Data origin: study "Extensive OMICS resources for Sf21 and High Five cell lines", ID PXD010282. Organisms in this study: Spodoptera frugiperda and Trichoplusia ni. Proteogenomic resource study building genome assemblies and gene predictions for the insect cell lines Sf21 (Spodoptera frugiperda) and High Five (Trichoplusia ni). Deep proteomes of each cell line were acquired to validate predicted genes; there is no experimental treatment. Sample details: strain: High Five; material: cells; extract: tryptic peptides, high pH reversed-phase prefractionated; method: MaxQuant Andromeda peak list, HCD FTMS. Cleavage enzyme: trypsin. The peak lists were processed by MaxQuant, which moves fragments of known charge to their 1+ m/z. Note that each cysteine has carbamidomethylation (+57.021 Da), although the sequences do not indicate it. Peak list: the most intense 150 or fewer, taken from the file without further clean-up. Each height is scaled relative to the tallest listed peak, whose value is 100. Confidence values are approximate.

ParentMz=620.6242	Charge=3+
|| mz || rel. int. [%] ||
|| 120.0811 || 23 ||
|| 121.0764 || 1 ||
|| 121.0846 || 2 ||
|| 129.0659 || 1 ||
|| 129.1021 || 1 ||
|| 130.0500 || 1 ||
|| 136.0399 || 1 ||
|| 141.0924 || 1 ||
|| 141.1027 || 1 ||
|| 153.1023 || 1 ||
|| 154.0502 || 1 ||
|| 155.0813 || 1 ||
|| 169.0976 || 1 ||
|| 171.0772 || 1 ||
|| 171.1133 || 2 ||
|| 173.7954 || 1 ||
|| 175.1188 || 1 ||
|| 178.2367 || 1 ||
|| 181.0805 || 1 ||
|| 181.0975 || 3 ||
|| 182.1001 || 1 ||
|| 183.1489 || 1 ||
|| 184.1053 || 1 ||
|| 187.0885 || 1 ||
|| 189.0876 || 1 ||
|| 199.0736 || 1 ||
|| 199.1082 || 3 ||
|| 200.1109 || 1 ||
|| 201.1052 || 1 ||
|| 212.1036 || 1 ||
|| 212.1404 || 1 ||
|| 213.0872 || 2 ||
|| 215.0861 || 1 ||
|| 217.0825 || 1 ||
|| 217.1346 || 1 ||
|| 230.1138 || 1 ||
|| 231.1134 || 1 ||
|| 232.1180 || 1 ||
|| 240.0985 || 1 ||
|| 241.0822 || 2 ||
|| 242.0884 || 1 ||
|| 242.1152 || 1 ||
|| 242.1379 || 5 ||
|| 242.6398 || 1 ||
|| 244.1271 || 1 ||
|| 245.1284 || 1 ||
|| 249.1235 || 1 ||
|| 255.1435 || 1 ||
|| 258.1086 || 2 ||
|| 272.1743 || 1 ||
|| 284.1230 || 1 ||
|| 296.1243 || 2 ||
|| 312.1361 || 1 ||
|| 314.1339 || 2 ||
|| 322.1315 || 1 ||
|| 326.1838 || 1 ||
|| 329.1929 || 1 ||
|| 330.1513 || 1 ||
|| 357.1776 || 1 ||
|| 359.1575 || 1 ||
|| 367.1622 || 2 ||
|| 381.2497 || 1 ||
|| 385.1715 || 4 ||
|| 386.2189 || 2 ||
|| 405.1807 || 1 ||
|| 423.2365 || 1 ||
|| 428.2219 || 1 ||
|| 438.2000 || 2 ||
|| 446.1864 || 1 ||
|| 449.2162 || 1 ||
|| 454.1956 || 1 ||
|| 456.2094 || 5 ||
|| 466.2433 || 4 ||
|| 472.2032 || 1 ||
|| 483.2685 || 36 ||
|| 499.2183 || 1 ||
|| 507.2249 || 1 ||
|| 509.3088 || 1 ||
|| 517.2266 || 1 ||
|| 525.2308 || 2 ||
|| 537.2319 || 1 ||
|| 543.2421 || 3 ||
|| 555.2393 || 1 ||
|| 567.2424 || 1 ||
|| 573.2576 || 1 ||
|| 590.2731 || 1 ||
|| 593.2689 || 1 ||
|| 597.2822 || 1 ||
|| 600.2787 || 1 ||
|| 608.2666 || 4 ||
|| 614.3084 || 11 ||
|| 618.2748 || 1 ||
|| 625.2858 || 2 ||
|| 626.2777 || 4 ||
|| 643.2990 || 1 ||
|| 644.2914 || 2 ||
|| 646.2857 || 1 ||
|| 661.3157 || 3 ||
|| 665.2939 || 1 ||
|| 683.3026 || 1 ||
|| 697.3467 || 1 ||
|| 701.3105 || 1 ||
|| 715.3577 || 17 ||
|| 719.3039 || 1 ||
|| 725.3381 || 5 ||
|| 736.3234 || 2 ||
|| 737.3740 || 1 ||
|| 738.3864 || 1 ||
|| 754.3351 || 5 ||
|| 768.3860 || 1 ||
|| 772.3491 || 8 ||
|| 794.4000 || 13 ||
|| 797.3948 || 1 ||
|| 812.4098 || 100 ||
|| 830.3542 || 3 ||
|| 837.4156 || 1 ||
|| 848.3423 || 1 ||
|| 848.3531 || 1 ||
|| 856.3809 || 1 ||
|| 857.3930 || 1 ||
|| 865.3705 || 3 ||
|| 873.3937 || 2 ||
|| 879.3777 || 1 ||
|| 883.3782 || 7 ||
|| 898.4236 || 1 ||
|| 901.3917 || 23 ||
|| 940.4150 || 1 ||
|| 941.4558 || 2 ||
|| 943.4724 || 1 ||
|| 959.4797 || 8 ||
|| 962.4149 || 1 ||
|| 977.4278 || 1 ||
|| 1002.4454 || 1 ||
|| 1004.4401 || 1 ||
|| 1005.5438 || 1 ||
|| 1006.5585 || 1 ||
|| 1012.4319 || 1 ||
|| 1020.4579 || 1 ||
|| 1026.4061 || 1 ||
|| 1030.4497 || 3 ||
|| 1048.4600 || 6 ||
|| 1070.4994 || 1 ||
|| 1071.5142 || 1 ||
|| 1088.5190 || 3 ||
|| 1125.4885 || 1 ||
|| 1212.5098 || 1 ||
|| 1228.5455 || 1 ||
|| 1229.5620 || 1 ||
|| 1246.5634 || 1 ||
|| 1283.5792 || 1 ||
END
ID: APDTASTQEFPTMPGGPR (prob. 99%)
Modifications: none
Elemental formula: C79H122N22O28S
Share of listed intensity explained: 84%
Bond coverage: 16 of 17
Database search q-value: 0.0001
Neutral mass: 1858.851 Da
Order taken from the database: A1-P2
Explained peaks:
120.0811: immonium F
121.0846: immonium F M+1
141.1027: a2
155.0813: int. PG
169.0976: b2
171.0772: int. ST-H2O
171.1133: int. PT-CO
175.1188: y1
181.0975: int. PT-H2O
182.1001: int. PT-H2O M+1
189.0876: int. ST
199.0736: int. DT-H2O
199.1082: int. PT
200.1109: int. PT M+1
212.1036: int. PGG
213.0872: int. PD
217.0825: int. DT
217.1346: int. FP-CO
230.1138: int. TQ
240.0985: int. QE-H2O
242.1379: y5++
242.6398: y5++ M+1
245.1284: int. FP
255.1435: y2-NH3
258.1086: int. QE
272.1743: y2
284.1230: b3
296.1243: int. PDT-H2O
312.1361: int. PTM-H2O
314.1339: int. PDT
329.1929: y3
330.1513: int. PTM
357.1776: a4
359.1575: int. TQE
367.1622: b4-H2O
385.1715: b4
386.2189: y4
405.1807: int. QEF
438.2000: b5-H2O
446.1864: int. STQE
456.2094: b5
466.2433: y5-NH3
472.2032: int. PDTAS
483.2685: y5
525.2308: b6-H2O
543.2421: b6
597.2822: y6-NH3
600.2787: y11-NH3++
614.3084: y6
626.2777: b7-H2O
644.2914: b7
697.3467: y7-H2O
715.3577: y7
754.3351: b8-H2O
772.3491: b8
794.4000: y8-H2O
812.4098: y8
873.3937: a9
883.3782: b9-H2O
901.3917: b9
959.4797: y9
1030.4497: b10-H2O
1048.4600: b10
1088.5190: y10
1228.5455: b12-H2O
1246.5634: b12